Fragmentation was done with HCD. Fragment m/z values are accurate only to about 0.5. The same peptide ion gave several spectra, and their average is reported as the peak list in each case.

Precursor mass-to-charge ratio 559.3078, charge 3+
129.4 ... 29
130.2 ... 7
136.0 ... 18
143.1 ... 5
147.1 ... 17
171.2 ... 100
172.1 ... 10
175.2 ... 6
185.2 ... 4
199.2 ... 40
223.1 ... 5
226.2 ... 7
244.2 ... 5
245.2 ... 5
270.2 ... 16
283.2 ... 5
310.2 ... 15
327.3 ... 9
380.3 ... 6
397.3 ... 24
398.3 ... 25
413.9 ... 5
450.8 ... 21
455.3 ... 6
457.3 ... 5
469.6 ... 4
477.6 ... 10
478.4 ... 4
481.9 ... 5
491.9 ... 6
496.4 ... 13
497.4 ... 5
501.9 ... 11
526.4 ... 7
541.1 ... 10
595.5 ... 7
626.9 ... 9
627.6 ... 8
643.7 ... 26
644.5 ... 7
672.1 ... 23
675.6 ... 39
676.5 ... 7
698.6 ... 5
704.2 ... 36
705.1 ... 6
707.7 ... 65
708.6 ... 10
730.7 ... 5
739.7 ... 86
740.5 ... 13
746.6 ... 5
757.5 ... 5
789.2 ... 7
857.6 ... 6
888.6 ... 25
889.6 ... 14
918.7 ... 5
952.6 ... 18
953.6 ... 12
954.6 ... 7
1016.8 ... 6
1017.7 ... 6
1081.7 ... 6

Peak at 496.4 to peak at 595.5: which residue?
The observed gap, 99.1, agrees with the residue mass of valine (V), 99.1.

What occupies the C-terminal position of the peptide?
K = lysine.

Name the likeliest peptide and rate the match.
1. VVAGPGDKPM(ox)IVVSYK 0.99

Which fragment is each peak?
m/z 147.1: y1
m/z 310.2: y2
m/z 397.3: y3
m/z 496.4: y4
m/z 595.5: y5
m/z 952.6: y8
m/z 541.1: y9^2+
m/z 626.9: y11^2+
m/z 675.6: y12^2+
m/z 450.8: y12^3+
m/z 704.2: y13^2+
m/z 739.7: y14^2+
m/z 789.2: y15^2+
m/z 199.2: b2
m/z 270.2: b3
m/z 327.3: b4
m/z 1081.7: b11
m/z 380.3: y3-17
m/z 478.4: y4-18
m/z 171.2: a2
m/z 136.0: Y immonium
m/z 497.4: y4 iso1
m/z 953.6: y8 iso1

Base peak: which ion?
You are looking at a2 at m/z 171.2, which corresponds to the first 2 residues (VV), charge 1+, minus CO.

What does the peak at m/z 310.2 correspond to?
What appears at m/z 310.2 is y2, namely the last 2 residues (YK), charge 1+.

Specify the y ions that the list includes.
y1, y2, y3, y4, y5, y8, y9, y11, y12, y13, y14 and y15.

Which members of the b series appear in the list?
b2, b3, b4 and b11.